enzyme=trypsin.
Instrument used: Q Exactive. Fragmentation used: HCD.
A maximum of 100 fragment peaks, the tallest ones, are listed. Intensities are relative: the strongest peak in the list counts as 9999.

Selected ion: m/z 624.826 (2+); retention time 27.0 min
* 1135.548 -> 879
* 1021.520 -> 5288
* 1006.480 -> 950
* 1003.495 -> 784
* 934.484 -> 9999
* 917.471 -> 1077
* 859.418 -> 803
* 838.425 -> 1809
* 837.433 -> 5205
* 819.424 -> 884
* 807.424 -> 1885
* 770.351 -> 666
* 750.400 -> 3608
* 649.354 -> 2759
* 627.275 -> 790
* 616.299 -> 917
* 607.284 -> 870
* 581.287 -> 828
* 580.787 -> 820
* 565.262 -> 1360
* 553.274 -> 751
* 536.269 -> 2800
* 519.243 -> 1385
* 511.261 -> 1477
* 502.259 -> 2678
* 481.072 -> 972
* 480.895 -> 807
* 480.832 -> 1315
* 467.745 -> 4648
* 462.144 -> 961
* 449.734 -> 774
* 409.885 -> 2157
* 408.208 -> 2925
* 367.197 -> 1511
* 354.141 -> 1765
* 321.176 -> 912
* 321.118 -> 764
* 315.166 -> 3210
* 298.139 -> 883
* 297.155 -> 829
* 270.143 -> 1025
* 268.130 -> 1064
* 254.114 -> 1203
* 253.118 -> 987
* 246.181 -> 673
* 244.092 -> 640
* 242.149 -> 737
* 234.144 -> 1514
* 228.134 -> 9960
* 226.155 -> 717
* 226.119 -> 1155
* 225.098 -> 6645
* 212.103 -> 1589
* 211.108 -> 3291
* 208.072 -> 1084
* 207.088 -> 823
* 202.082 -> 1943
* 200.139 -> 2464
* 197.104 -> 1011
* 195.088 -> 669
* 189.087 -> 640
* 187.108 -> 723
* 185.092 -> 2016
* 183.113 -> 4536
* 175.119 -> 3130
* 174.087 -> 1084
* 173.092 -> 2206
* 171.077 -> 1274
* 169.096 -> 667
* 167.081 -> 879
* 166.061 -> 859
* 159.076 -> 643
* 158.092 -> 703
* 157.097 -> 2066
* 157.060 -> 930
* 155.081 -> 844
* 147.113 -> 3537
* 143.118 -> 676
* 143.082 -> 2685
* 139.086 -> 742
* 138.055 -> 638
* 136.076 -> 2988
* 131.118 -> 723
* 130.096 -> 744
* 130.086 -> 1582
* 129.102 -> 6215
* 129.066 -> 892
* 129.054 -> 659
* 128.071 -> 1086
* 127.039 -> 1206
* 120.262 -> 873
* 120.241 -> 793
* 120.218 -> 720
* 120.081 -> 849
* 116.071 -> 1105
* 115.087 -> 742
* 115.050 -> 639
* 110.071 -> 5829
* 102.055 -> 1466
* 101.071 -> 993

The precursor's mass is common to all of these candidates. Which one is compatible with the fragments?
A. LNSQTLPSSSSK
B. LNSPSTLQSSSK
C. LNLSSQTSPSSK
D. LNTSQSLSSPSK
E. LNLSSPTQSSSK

B - LNSPSTLQSSSK. Number of matched b and y ions: 11 for A, 15 for B, 7 for C, 6 for D and 9 for E.

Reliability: 99%
Explained peaks: 934.484 -> y9, 228.134 -> b2, 129.102 -> y1-H2O, 1021.520 -> y10, 837.433 -> y8, 467.745 -> y9(2+), 750.400 -> y7, 147.113 -> y1, 211.108 -> b2-NH3, 315.166 -> b3, 408.208 -> y4, 536.269 -> y5, 649.354 -> y6, 502.259 -> y10-H2O(2+), 200.139 -> a2, 157.097 -> int(SP-CO), 185.092 -> int(SP), 202.082 -> int(NS), 130.086 -> y1-NH3, 234.144 -> y2, 511.261 -> y10(2+), 519.243 -> y5-NH3, 171.077 -> int(ST-H2O), 174.087 -> int(NS-CO), 101.071 -> Q immonium, 321.176 -> y3, 819.424 -> y8-H2O, 298.139 -> b3-NH3, 167.081 -> int(SP-H2O), 1135.548 -> y11, 297.155 -> b3-H2O, 1003.495 -> y10-H2O, 242.149 -> int(LQ), 189.087 -> int(ST)